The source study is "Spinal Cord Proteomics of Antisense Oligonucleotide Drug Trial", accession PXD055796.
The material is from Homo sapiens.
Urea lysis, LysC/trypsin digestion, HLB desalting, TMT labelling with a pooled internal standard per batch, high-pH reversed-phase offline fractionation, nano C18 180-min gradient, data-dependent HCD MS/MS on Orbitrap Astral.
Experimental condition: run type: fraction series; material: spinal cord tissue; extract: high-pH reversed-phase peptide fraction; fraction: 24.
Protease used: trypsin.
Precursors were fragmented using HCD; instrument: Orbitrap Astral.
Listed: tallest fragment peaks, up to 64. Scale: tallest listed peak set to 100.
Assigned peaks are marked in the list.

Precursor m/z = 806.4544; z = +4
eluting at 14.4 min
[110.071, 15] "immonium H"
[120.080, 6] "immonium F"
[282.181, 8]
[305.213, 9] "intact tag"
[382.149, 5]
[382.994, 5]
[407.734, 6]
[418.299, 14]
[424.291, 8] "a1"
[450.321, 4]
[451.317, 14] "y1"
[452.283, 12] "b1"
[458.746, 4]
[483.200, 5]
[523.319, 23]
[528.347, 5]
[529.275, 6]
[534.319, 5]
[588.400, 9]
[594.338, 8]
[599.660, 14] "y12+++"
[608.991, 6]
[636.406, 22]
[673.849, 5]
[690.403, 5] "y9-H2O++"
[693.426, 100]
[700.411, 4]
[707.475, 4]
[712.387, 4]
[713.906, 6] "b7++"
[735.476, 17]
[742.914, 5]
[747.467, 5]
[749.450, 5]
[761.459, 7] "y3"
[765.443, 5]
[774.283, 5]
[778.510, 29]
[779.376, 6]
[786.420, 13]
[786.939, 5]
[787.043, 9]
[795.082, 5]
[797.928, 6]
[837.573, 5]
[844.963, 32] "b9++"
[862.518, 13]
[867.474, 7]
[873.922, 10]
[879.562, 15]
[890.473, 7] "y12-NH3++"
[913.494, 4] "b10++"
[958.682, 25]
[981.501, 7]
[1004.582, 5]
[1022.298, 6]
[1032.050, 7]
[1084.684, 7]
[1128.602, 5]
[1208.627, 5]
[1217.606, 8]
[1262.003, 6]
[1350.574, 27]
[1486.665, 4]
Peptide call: (+304.21)-FK(+304.21)IGDQEFDHLPALLEFYK(+304.21)
Reliability: strong
Calculated mass: 3221.7947 Da | Share of listed intensity explained: 21% | Backbone bonds with an ion: 6 of 18 | Protein: Crk-like protein (CRKL, P46109) | Organism: Homo sapiens | Precursor neutral mass: 3221.788 Da | Order not fixed by the main ion series: K2-E7, F8-D9, L11-E16, F17-Y18